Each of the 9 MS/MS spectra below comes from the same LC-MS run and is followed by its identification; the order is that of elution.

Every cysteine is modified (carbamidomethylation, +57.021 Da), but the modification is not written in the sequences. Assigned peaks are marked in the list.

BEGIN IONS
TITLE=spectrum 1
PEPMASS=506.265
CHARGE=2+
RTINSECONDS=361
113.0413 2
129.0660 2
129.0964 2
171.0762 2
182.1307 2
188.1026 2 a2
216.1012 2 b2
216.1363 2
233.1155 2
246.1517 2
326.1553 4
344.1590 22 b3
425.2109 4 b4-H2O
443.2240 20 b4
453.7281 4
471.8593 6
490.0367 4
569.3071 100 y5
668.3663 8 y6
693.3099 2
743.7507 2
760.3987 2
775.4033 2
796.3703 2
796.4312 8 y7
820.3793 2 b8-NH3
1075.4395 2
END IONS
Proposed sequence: TNQVPAPER
Match confidence: good

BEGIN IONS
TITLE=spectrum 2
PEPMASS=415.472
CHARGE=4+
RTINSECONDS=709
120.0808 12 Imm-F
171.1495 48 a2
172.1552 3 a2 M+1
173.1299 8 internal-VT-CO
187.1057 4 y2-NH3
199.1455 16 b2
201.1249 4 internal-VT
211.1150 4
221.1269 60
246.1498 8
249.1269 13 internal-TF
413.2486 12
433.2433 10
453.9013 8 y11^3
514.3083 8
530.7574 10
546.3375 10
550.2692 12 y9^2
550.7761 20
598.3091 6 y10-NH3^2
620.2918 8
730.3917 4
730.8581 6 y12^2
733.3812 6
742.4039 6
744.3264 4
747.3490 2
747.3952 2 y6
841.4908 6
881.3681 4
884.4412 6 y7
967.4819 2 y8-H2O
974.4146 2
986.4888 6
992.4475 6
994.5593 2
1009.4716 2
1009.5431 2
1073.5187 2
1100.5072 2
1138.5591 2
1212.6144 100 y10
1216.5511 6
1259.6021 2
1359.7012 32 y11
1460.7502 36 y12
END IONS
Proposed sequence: VVTFLNTHYDHKGK
Match confidence: good

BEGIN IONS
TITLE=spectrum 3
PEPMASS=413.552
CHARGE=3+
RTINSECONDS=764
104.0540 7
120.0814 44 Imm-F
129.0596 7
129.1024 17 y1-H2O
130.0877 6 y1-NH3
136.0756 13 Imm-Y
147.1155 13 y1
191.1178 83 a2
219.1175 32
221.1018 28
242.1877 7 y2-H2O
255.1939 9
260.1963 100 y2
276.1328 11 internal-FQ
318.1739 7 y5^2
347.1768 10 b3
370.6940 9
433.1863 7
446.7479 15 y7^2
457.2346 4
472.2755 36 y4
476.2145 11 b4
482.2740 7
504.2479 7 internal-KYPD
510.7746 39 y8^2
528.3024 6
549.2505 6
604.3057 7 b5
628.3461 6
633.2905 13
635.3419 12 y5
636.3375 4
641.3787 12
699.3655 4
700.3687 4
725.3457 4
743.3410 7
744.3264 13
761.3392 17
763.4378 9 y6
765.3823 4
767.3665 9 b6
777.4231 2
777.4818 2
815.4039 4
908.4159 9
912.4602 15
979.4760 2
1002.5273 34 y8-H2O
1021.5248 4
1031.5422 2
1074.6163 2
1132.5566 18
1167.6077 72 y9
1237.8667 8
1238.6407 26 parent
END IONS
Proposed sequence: AFQEKYPDIK
Match confidence: firm

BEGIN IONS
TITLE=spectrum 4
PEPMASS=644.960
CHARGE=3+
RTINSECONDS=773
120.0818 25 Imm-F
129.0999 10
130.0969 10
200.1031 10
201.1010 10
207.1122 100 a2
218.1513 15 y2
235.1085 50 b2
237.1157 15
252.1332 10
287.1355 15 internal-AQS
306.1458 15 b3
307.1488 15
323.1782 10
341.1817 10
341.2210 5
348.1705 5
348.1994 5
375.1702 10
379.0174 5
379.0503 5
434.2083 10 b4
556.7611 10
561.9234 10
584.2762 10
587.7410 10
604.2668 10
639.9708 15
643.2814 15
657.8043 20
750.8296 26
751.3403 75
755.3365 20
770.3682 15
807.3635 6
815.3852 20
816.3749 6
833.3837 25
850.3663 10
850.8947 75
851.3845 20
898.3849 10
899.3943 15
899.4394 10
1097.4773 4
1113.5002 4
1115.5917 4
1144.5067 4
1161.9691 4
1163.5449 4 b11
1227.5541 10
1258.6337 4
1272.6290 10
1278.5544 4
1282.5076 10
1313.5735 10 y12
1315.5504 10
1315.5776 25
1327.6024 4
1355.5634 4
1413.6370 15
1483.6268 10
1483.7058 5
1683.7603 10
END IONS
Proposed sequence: SFAQSVSDNVQQGHDDAK
Match confidence: good

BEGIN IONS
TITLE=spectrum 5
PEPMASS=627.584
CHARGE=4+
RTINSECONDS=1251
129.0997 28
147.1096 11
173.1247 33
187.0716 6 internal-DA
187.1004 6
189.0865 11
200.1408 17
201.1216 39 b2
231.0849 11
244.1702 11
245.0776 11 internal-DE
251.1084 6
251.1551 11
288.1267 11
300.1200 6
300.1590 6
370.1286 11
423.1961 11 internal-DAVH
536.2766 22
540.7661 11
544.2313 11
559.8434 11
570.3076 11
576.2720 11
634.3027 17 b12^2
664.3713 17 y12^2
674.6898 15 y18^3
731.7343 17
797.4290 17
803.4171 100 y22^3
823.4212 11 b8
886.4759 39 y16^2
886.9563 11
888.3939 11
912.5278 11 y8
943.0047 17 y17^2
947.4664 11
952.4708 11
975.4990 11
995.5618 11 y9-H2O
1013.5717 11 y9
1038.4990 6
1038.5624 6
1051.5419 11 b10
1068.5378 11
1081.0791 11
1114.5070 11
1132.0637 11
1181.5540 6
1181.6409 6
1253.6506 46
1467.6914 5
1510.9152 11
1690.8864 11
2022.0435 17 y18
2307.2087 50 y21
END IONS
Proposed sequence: VTDAVHLSIDESNLTGENRPVIK
Match confidence: firm

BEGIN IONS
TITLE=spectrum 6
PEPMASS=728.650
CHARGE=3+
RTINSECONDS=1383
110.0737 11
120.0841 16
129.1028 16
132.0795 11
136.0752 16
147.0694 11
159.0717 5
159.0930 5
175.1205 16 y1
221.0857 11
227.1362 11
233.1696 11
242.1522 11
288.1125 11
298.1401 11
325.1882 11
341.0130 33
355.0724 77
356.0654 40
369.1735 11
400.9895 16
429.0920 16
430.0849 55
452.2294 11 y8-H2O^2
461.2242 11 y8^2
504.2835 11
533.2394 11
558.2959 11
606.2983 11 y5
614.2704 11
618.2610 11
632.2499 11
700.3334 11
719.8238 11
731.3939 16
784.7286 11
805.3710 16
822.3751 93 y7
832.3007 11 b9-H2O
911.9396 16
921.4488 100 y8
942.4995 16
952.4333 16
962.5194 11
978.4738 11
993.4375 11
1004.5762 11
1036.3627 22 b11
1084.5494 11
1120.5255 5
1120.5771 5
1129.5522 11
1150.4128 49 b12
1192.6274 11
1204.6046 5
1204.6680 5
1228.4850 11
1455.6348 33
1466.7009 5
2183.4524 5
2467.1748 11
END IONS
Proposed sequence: SSADGDSETADNIVSEMQTAR
Match confidence: good

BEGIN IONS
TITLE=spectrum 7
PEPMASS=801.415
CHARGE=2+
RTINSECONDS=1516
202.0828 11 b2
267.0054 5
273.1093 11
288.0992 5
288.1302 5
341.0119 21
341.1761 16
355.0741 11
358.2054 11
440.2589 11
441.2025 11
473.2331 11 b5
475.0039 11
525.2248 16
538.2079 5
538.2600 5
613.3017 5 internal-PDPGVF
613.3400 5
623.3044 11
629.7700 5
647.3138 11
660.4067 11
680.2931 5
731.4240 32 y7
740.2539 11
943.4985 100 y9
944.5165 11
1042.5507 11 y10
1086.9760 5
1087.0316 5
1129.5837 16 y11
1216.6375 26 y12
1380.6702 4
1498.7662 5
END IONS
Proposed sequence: SNAISSVPDPGVFGVR
Match confidence: good

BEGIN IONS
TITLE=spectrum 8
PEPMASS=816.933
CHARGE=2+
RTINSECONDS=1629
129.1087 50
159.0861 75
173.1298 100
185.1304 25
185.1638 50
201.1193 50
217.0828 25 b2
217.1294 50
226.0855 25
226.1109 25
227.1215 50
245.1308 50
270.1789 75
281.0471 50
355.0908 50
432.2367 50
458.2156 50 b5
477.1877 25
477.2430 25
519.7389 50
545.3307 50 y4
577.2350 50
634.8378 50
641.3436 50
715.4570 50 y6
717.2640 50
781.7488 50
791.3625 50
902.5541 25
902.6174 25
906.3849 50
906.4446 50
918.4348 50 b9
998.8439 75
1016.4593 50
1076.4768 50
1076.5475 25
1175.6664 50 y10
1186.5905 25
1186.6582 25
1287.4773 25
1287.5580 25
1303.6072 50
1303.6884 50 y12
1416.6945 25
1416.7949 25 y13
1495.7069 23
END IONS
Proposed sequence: SEIGAMTLDAVLKER
Match confidence: good

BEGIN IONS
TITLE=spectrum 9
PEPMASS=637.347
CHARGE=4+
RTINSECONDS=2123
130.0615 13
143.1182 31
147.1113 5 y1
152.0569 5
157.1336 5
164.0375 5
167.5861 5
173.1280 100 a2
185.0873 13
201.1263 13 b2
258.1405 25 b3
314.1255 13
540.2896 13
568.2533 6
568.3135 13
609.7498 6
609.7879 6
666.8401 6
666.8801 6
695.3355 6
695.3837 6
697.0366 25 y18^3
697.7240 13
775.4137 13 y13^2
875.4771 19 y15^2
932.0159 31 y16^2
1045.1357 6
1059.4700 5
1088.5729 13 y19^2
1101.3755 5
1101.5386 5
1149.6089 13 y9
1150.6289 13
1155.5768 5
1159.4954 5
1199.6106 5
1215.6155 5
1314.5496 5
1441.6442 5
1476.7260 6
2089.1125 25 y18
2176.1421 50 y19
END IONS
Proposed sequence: SIGISPEISINSAKEEIENFIKK
Match confidence: good

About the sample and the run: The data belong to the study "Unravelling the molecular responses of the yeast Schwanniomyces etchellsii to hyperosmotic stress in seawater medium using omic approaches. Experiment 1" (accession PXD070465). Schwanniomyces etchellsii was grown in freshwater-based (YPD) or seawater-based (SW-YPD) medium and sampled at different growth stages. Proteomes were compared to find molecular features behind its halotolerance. Cells lysed, protein cleaned on 1D SDS-PAGE gel, trypsin digestion; nanoLC C18, 45 min gradient, TripleTOF 6600plus in SWATH mode, spectral library from gel slices. Sample details: organism: Schwanniomyces etchellsii; strain: CECT 11406; material: yeast cells. Protease: trypsin. Recorded on TripleTOF 6600+.